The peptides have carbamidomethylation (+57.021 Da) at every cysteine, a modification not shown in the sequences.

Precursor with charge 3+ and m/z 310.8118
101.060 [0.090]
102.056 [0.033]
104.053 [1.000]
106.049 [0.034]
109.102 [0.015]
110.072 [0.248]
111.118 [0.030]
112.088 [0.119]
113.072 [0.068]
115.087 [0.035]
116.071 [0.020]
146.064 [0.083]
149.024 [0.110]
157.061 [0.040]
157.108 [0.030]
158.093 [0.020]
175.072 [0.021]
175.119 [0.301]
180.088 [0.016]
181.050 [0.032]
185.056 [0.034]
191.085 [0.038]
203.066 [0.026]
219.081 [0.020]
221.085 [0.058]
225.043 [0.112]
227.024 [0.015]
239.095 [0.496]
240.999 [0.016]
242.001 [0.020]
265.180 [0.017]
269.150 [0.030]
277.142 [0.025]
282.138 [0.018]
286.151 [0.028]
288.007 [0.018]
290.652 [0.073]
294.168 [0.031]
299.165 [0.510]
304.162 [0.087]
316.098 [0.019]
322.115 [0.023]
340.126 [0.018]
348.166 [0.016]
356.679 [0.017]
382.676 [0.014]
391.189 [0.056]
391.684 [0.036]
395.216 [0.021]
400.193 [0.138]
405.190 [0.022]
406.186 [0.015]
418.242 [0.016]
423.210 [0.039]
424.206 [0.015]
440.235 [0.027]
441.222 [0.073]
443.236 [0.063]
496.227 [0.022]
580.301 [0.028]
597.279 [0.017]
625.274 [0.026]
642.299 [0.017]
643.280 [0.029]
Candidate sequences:
1) MSDHRER	confident
PTMs: none | Monoisotopic mass: 929.4137 Da | Precursor mass error: -0.2 ppm | Species: Homo sapiens
Annotation: 175.119 [y1] | 304.162 [y2] | 299.165 [y4 2+] | 356.679 [y5 2+] | 400.193 [y6 2+] | 219.081 [b2] | 157.108 [y1-H2O] | 158.093 [y1-NH3] | 286.151 [y2-H2O] | 443.236 [y3-NH3] | 580.301 [y4-NH3] | 290.652 [y4-NH3 2+] | 348.166 [y5-NH3 2+] | 391.189 [y6-H2O 2+] | 391.684 [y6-NH3 2+] | 316.098 [b3-H2O] | 191.085 [a2] | 175.072 [int(SD-CO)] | 185.056 [int(SD-H2O)] | 203.066 [int(SD)] | 294.168 [int(HR)] | 322.115 [int(SDH-H2O)] | 340.126 [int(SDH)] | 423.210 [int(HRE)] | 496.227 [int(SDHR)] | 102.056 [imm. E] | 104.053 [imm. M] | 110.072 [imm. H] | 112.088 [imm. R-NH3]

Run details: Taxonomy: Homo sapiens. Sample conditions: strain: HEK293T; material: cell lysate; genotype: transient expression of GFP-TLNRD1; treatment: GFP-TLNRD1 bait; medium: DMEM with 10% fetal bovine serum; extract: GFP-Trap pulldown. Digestion enzyme: trypsin. The fragmentation method was HCD, and the measurements were made on Orbitrap Fusion Lumos.